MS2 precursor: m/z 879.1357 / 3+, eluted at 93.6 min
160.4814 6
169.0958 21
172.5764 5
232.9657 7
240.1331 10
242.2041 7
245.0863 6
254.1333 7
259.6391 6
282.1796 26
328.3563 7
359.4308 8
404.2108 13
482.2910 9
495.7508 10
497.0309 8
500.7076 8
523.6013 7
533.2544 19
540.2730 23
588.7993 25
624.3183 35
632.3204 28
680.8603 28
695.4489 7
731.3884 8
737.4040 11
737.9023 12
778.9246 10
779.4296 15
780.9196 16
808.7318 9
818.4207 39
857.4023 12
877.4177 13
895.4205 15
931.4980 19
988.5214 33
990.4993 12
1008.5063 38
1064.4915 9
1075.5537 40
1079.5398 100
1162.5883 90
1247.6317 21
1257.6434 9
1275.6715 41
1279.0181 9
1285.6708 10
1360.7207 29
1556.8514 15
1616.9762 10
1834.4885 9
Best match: AVDH[Carbamidomethyl]INSTIAPALISSGLSVVEQEK [low, 40%] or AVD[Carbamidomethyl]HINSTIAPALISSGLSVVEQEK [very low, 10%]
Measured neutral mass: 2634.385 Da
Peak labels (first sequence): {"404.2108": "y(3)", "533.2544": "y(4)", "632.3204": "y(5)", "731.3884": "y(6)", "818.4207": "y(7)", "931.4980": "y(8)", "988.5214": "y(9)", "1075.5537": "y(10)", "1162.5883": "y(11)", "1275.6715": "y(12)", "1556.8514": "y(15)", "778.9246": "y(15)++", "895.4205": "b(8)", "1008.5063": "b(9)", "1079.5398": "b(10)", "540.2730": "b(10)++", "588.7993": "b(11)++", "1247.6317": "b(12)", "624.3183": "b(12)++", "1360.7207": "b(13)", "680.8603": "b(13)++", "737.4040": "b(14)++", "780.9196": "b(15)++", "877.4177": "b(8)-H2O", "990.4993": "b(9)-H2O", "495.7508": "b(9)-H2O++", "169.0958": "int(AP)", "240.1331": "int(APA)", "282.1796": "int(IAP)", "482.2910": "int(PALIS)", "737.9023": "b(14)++ 13C", "779.4296": "y(15)++ 13C"}

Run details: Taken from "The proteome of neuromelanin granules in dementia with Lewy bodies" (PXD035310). Material from Homo sapiens was analysed. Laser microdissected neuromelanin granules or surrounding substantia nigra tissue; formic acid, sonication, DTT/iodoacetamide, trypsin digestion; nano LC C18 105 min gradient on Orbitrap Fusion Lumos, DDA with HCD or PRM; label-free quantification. Proteins were subjected to digestion with trypsin. Instrument and fragmentation method: Orbitrap Fusion Lumos, HCD.